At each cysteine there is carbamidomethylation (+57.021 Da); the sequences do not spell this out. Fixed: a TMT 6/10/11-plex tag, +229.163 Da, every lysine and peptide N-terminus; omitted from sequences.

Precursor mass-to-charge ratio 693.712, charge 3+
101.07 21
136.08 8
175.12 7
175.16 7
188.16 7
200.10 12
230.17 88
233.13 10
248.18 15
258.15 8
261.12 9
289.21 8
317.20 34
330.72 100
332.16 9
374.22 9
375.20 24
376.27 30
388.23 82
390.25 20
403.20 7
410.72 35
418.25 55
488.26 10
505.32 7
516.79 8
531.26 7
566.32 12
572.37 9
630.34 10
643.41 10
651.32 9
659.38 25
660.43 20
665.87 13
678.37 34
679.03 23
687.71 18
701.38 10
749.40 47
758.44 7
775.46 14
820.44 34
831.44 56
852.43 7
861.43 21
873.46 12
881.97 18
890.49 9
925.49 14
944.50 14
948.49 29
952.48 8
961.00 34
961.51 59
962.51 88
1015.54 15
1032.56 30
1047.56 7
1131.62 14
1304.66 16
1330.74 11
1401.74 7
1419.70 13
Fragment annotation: y1 = 376.27, y4 = 660.43, y4^2 = 330.72, y5 = 775.46, y5^2 = 388.23, y6 = 890.49, y8 = 1032.56, y8^2 = 516.79, y9 = 1131.62, y9^2 = 566.32, y10^2 = 630.34, y11^2 = 665.87, y12^2 = 701.38, y14^2 = 831.44, y15^2 = 881.97, b1 = 317.20, b2 = 418.25, b4 = 678.37, b5 = 749.40, b6 = 820.44, b7 = 948.49, b8 = 1047.56, b11 = 1304.66, b12 = 1419.70, b15^2 = 852.43, y3-17 = 572.37, y4-17 = 643.41, y5-17 = 758.44, y6-17 = 873.46, y7-17 = 944.50, y8-17 = 1015.54, a1 = 289.21, a2 = 390.25, precursor-18^3 = 687.71, int(AQ) = 200.10, int(PY-28) = 233.13, int(PY) = 261.12, int(PYA) = 332.16, int(PYAA) = 403.20, int(PYAAQ) = 531.26, imm. Q = 101.07, imm. Y = 136.08, whole tag = 230.17
Hits:
1. STPYAAQVAADDAGRK (very strong)
Modifications: only the fixed ones
Share of listed intensity explained: 70%
Bonds covered: 11 of 15
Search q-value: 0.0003
From protein: Small ribosomal subunit protein uS11 (rpsK, A0A222EV08)
Residues: 58-73
Organism: Qipengyuania flava
Observed mass: 2078.114 Da

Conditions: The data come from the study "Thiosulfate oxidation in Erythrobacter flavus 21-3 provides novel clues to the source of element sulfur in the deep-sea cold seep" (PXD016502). The specimen is from Qipengyuania flava. Sample details: strain: 21-3; genome: CP032228; material: cells; genotype: wild type; medium: 2216E marine broth in artificial seawater. Peptides were generated by digestion with trypsin. Fragment spectra were generated by HCD and measured on Q Exactive Plus.